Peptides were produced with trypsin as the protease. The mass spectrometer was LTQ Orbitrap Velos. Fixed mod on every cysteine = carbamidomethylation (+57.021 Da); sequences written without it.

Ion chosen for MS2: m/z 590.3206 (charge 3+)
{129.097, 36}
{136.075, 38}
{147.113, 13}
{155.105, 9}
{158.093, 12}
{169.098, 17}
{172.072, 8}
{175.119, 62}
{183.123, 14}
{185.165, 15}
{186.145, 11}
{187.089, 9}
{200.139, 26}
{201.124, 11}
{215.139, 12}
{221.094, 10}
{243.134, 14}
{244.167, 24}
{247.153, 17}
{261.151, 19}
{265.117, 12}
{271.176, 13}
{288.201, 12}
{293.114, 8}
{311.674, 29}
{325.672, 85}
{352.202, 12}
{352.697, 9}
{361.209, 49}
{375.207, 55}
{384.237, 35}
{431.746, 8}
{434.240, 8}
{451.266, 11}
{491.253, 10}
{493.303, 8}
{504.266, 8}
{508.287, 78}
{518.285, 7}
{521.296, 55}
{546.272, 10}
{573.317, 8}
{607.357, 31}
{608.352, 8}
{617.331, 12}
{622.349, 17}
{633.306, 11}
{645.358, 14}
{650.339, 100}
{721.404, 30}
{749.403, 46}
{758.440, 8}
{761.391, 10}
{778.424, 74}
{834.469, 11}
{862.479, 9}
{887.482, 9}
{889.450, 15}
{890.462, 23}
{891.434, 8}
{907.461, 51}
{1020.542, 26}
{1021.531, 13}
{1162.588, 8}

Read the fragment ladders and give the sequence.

The neutral mass of the precursor (m/z 590.3206, 3+) is 1767.940 Da.

Series: y; read from: C-terminus; start: water plus a proton (19.018):
y1 175.119: +156.101 = R
y2 288.201: +113.082 = L/I
y3 451.266: +163.065 = Y
y4 508.287: +57.021 = G
y5 607.357: +99.070 = V
y6 721.404: +114.047 = N
y7 778.424: +57.020 = G
y8 907.461: +129.037 = E
y9 1020.542: +113.081 = L/I
From the final y ion to the full peptide (MH+): 748.41 = residues not identified by this step

With a proton (1.007) as the starting point, the b ladder from the N-terminus reads:
b(n) 384.237: +383.230 = residues not identified by this step
b(n) 521.296: +137.059 = H
b(n) 650.339: +129.043 = E
b(n) 749.403: +99.064 = V
b(n) 862.479: +113.076 = L/I
b(n) 1162.588: +300.109 = a gap, perhaps H + Y, or N + W

Together the steps give <gap 383.230>HEVLEGNVGYLR, with each open stretch written as its mass. Leu and Ile weigh the same, so both are written L.

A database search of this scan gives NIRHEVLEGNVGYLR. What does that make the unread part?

NIR weighs 383.228, for the gap of 383.230.
The whole peptide comes to 1767.938 Da, against 1767.940 measured.

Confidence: near certain, 99%
Fragment matches: imm. Y = 136.075; y1-NH3 = 158.093; internal-GN = 172.072; y1 = 175.119; a2 = 200.139; internal-LE-CO = 215.139; internal-GY = 221.094; internal-LE = 243.134; b4++ = 261.151; y2-NH3 = 271.176; y2 = 288.201; b5++ = 325.672; y6++ = 361.209; b6++ = 375.207; b3 = 384.237; b7++ = 431.746; y3-NH3 = 434.240; y3 = 451.266; y4-NH3 = 491.253; b4-NH3 = 504.266; y4 = 508.287; b4 = 521.296; y5 = 607.357; b5-NH3 = 633.306; b5 = 650.339; y6 = 721.404; b6 = 749.403; y7-NH3 = 761.391; y7 = 778.424; b7 = 862.479; y8-H2O = 889.450; y8 = 907.461; y9 = 1020.542; b10 = 1162.588